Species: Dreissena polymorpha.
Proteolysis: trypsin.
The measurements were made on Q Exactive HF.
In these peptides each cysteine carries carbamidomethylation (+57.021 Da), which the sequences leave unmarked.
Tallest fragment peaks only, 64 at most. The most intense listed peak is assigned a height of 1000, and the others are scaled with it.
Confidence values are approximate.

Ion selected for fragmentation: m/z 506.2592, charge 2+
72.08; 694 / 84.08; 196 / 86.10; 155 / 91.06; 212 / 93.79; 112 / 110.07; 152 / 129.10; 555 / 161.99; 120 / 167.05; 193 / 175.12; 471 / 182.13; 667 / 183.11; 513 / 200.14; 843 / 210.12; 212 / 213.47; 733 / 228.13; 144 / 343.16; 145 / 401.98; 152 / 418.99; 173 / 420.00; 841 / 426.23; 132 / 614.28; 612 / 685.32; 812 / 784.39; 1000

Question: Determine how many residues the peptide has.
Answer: The peptide has 9 residues.

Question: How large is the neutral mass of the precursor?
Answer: 1010.504 Da, i.e. (m/z − 1.00728) × 2.

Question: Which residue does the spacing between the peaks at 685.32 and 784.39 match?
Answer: The spacing of 99.07 matches valine (V), whose residue mass is 99.07.

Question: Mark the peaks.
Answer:
175.12 y1
426.23 y3
614.28 y5
685.32 y6
343.16 y6++
784.39 y7
228.13 b2
210.12 b2-H2O
200.14 a2
72.08 immonium V
110.07 immonium H

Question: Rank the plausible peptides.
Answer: QVVAGMNHR
Est. probability: 95%
Other possibilities: none close

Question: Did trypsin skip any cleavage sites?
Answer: Missed cleavages: none.

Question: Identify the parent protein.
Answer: Cystatin domain-containing protein (DPMN_037958, A0A9D4MEI8), residues 80 to 88 (not unique: other genes encoding it, 1).

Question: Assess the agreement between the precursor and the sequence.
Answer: Referenced to the computed m/z of 506.2613, the error is -4.1 ppm.